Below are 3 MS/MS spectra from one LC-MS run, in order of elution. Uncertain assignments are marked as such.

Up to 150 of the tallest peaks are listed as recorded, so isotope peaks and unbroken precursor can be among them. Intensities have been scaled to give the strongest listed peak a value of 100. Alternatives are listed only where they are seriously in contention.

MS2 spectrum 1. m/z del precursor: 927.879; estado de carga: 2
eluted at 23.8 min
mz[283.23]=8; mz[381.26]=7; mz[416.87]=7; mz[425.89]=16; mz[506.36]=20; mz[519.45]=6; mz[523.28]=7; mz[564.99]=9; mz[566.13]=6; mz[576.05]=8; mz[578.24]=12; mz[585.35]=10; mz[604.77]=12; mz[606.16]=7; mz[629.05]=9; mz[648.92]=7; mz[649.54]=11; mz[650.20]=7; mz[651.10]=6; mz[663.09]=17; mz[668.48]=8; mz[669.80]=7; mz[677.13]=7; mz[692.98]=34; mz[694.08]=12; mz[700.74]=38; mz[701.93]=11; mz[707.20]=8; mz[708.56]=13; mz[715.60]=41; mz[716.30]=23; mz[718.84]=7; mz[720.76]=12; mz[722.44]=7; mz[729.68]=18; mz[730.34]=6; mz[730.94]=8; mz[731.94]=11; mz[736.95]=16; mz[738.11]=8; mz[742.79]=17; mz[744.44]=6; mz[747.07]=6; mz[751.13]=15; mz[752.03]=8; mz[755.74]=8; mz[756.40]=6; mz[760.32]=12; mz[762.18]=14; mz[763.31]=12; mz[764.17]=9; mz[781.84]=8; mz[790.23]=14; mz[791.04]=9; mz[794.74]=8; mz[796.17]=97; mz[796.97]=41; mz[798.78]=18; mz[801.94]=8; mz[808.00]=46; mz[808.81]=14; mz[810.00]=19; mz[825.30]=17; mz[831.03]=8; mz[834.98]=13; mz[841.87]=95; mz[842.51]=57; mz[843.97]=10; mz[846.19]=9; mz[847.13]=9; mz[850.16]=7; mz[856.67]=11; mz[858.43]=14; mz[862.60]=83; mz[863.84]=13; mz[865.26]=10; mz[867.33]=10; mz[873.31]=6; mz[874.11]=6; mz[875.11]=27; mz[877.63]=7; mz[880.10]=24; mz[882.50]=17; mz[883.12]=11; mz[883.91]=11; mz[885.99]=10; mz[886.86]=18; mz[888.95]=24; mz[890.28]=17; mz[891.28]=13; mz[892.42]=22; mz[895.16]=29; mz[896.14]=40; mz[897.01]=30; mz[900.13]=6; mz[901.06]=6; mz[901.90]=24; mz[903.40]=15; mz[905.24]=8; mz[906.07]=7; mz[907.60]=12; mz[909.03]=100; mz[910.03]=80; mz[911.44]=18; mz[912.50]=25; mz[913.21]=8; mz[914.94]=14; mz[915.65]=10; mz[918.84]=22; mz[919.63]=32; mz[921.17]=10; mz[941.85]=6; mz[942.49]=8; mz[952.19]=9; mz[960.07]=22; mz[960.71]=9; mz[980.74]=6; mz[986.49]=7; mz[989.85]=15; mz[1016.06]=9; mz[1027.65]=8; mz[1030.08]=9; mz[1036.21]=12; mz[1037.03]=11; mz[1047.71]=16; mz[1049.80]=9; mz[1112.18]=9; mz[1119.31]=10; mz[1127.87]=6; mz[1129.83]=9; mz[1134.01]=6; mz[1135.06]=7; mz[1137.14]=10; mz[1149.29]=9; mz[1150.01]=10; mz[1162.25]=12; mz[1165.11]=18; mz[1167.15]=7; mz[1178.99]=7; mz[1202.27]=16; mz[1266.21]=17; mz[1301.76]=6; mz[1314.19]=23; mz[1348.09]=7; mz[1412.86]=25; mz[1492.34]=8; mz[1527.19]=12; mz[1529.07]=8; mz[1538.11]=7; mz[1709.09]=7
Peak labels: 692.98 y5, 808.00 y6 +D, 921.17 y7 +I, 1036.21 y8 +D, 1165.11 y9 +E, 663.09 y10^2 +C[Carbamidomethyl], 841.87 y14^2, 1162.25 b11, 425.89 b5-NH3, 801.94 b8-NH3, 1030.08 b10-NH3, 918.84 precursor-H2O^2, 919.63 precursor-NH3^2, 694.08 y5 13C, 808.81 y6 13C
Best match: GDGVNSC[Carbamidomethyl]EDIDEC[Carbamidomethyl]KEK, favoured

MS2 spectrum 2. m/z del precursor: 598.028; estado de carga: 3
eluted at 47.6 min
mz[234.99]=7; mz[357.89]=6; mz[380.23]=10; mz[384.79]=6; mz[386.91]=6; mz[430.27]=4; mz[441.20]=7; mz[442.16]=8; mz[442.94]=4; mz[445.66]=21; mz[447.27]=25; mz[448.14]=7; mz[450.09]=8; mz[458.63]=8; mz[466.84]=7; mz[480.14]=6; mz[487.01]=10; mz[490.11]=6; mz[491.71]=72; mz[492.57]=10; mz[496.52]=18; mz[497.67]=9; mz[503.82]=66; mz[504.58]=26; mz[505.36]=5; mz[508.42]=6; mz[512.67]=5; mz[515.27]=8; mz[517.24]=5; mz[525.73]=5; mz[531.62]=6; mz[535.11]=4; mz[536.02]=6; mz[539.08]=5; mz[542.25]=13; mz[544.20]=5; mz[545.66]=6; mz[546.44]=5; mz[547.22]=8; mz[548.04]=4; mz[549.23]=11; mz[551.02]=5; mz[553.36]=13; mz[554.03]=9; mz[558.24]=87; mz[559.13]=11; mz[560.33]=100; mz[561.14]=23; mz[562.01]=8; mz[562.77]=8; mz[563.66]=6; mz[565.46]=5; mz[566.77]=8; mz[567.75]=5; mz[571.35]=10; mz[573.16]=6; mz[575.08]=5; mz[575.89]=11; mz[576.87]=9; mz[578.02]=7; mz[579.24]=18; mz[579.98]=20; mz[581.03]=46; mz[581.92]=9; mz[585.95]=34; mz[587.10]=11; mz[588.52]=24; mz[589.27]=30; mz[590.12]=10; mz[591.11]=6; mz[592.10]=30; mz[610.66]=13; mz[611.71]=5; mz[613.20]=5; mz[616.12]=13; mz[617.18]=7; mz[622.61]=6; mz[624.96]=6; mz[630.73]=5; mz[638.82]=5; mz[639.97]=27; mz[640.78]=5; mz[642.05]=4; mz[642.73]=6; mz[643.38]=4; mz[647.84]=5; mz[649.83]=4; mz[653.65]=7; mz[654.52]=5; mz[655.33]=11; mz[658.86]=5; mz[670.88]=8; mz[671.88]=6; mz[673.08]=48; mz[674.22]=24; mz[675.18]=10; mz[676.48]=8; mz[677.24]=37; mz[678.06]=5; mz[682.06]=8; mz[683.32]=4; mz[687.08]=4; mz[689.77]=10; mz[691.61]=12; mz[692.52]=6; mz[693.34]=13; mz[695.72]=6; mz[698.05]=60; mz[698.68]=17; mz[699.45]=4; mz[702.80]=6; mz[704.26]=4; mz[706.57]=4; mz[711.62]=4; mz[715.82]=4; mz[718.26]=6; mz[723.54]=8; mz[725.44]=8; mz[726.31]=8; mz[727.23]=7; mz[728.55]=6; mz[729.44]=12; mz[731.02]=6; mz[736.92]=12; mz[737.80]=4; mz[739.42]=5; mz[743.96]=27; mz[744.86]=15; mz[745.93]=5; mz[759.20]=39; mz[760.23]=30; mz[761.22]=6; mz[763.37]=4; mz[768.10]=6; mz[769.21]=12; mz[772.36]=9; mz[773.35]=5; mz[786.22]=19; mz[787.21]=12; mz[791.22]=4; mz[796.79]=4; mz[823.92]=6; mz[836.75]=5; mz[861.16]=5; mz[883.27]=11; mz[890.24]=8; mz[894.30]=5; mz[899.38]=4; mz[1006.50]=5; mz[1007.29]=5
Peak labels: 616.12 y5, 786.22 y7 +LG, 1006.50 b9, 503.82 b9^2, 560.33 b10^2 +L, 589.27 b11^2 +G, 655.33 y6-H2O, 447.27 b8^2 or b4, 673.08 y12^2 or y6, 617.18 y5 13C
Best match: DIFAYGIILLGLISKR, uncertain

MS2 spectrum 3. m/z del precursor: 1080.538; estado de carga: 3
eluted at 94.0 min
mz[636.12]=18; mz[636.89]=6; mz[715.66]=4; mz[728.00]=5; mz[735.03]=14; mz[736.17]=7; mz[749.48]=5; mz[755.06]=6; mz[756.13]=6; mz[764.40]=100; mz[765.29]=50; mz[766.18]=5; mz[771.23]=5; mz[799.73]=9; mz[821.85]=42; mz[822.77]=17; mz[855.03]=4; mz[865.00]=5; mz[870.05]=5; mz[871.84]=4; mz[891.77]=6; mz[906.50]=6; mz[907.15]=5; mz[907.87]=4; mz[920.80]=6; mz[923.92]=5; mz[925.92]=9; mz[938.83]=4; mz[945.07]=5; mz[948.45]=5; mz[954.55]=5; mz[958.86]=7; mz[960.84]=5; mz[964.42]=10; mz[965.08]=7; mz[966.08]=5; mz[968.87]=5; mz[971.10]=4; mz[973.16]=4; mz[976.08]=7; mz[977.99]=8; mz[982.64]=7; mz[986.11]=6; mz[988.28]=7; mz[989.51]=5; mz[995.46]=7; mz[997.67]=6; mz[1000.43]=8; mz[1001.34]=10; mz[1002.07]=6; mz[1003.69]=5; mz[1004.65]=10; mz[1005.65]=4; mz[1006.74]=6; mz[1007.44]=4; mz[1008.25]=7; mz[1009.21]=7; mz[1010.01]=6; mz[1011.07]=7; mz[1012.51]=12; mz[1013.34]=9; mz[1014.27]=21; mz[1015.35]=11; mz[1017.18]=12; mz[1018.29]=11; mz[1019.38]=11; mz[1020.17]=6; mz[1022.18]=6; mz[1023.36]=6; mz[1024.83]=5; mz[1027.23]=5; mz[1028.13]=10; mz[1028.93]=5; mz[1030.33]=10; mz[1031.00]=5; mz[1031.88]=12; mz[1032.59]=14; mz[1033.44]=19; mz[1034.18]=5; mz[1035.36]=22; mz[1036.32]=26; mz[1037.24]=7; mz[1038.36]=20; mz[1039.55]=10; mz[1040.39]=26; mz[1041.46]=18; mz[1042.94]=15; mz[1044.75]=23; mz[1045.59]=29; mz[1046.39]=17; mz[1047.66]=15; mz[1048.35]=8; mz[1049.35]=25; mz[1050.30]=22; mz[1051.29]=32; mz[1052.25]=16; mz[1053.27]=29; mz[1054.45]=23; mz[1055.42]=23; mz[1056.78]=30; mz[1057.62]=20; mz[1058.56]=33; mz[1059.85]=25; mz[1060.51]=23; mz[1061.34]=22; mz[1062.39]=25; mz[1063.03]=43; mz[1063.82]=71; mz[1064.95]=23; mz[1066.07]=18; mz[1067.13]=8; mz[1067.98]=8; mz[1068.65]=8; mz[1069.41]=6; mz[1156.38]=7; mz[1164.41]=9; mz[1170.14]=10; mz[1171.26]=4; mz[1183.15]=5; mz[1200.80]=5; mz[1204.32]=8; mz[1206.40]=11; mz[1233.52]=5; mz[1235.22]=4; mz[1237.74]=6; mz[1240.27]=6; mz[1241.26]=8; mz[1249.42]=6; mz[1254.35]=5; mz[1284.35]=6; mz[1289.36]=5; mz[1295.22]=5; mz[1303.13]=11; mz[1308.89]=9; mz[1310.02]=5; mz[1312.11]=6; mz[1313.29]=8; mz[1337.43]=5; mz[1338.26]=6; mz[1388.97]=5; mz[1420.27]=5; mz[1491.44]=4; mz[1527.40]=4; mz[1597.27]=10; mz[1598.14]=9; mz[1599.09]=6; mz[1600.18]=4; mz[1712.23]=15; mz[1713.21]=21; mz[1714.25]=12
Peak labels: 1044.75 y9, 764.40 y13^2, 821.85 y14^2 +D, 964.42 y17^2 +DAV, 1206.40 y22^2, 799.73 b17^2, 1040.39 b11-NH3, 1041.46 b11-NH3 13C
Best match: DVDAGVNSADLLAADAVDPPEC[Carbamidomethyl]PLVVFINSR, probable

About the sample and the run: Protease: trypsin. Fragmentation technique: CID. Fragment tolerance: 0.5 m/z.